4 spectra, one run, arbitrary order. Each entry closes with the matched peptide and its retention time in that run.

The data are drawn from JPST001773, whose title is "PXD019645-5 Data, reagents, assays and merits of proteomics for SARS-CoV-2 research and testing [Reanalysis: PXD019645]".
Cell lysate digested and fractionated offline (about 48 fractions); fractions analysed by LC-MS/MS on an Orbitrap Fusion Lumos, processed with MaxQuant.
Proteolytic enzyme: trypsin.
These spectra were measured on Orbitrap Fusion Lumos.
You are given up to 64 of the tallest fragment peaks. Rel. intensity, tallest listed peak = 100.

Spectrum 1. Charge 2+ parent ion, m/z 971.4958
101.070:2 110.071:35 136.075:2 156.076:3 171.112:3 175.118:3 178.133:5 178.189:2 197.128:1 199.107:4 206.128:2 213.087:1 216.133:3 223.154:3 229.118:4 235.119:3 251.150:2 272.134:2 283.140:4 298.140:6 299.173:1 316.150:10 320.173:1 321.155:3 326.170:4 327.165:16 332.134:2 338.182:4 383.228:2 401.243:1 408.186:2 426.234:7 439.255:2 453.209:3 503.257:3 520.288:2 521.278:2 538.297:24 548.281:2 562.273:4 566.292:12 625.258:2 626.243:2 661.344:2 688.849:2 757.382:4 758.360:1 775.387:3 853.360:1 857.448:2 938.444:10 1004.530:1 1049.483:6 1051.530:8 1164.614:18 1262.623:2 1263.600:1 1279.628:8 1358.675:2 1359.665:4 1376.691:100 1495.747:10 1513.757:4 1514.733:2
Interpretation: LDSLHPDLIYNVSWNR
Certainty: 99%
Runners-up: none in contention
Fragment assignments: 1376.691 is y11, 110.071 is imm H, 538.297 is a5, 1164.614 is y9, 566.292 is b5, 938.444 is y7, 1495.747 is y12-H2O, 316.150 is b3, 1279.628 is y10, 1051.530 is y8, 298.140 is b3-H2O, 562.273 is y4, 338.182 is internal SLH, 1359.665 is y11-NH3, 326.170 is internal PDL, 757.382 is y12^2, 229.118 is b2, 1513.757 is y12, 453.209 is internal DSLH, 775.387 is y6, 175.118 is y1, 235.119 is internal HP, 223.154 is internal LH-CO, 1262.623 is y10-NH3, 1358.675 is y11-H2O, 251.150 is internal LH, 661.344 is y5, 857.448 is y14^2, 136.075 is imm Y, 272.134 is y2-NH3, 688.849 is y11^2, 439.255 is internal PDLI, 548.281 is b5-H2O, 1004.530 is b9, 213.087 is internal PD, 320.173 is internal SLH-H2O, 758.360 is y6-NH3
Recorded at 12.8 min

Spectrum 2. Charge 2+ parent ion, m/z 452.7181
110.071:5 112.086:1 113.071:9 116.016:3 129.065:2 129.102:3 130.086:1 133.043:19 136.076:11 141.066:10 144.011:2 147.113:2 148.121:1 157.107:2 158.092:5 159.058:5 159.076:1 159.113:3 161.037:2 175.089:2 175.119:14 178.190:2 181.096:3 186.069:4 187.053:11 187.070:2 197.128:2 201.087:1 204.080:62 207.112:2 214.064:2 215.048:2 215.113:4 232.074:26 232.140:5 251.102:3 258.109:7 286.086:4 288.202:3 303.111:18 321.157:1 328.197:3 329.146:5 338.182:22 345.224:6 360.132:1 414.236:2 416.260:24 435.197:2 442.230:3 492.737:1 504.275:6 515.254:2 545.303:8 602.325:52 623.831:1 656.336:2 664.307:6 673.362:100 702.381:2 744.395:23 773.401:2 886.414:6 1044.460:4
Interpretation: C[Carbamidomethyl]AAGEALGR
Certainty: 99%
Runners-up: none in contention
Fragment assignments: 673.362 is y7, 204.080 is a2, 602.325 is y6, 232.074 is b2, 416.260 is y4, 744.395 is y8, 133.043 is a1, 303.111 is b3, 175.119 is y1, 545.303 is y5, 258.109 is internal AGE, 345.224 is y3, 232.140 is y2, 329.146 is internal AAGE, 158.092 is y1-NH3, 215.113 is y2-NH3, 328.197 is y3-NH3, 656.336 is y7-NH3, 129.065 is internal AG, 157.107 is y1-H2O, 214.064 is b2-H2O, 187.070 is internal GE, 201.087 is internal EA, 112.086 is imm R-NH3, 360.132 is b4, 159.076 is internal GE-CO
Recorded at 4.1 min

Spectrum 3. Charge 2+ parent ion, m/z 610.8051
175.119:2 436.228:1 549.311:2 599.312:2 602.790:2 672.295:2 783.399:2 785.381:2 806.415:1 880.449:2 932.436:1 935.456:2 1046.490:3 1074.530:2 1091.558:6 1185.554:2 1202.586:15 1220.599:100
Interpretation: EREQELFNR
Certainty: 99%
Runners-up: none in contention
Fragment assignments: 1220.599 is precursor, 1091.558 is y8, 1046.490 is b8, 935.456 is y7, 549.311 is y4, 175.119 is y1, 672.295 is b5, 785.381 is b6, 1074.530 is y8-NH3, 806.415 is y6, 436.228 is y3
Recorded at 5.3 min

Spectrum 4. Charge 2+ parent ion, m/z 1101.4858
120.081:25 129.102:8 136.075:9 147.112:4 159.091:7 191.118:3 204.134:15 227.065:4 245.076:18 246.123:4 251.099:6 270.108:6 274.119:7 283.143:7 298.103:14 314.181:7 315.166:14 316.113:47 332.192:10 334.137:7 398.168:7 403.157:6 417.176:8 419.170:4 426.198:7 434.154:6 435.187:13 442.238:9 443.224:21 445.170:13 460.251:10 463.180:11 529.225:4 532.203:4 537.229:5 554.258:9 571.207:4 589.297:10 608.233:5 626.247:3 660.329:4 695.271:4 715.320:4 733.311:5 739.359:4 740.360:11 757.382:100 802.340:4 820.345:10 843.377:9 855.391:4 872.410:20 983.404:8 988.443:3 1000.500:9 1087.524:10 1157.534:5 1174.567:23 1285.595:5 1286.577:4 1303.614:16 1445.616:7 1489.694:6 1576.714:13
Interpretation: EDAFYSWESSKDPAEQQGK
Certainty: 99%
Runners-up: none in contention
Fragment assignments: 757.382 is y7, 316.113 is b3, 120.081 is imm F, 1174.567 is y11, 443.224 is y4-NH3, 872.410 is y8, 245.076 is b2, 1303.614 is y12, 204.134 is y2, 298.103 is b3-H2O, 315.166 is y3-NH3, 1576.714 is y14, 435.187 is a4, 445.170 is b4-H2O, 740.360 is y7-NH3, 463.180 is b4, 1087.524 is y10, 332.192 is y3, 460.251 is y4, 589.297 is y5, 136.075 is imm Y, 442.238 is y4-H2O, 1000.500 is y9, 554.258 is internal PAEQQ, 129.102 is y1-H2O, 334.137 is internal DAF, 274.119 is internal SW, 426.198 is internal PAEQ, 314.181 is y3-H2O, 398.168 is internal FYS, 159.091 is imm W, 403.157 is internal SWE, 1489.694 is y13, 1157.534 is y11-NH3, 1285.595 is y12-H2O, 608.233 is b5-H2O, 227.065 is b2-H2O, 695.271 is b6-H2O, 246.123 is internal SW-CO, 1286.577 is y12-NH3, 855.391 is y8-NH3, 147.112 is y1, 660.329 is y6, 626.247 is b5
Recorded at 8.8 min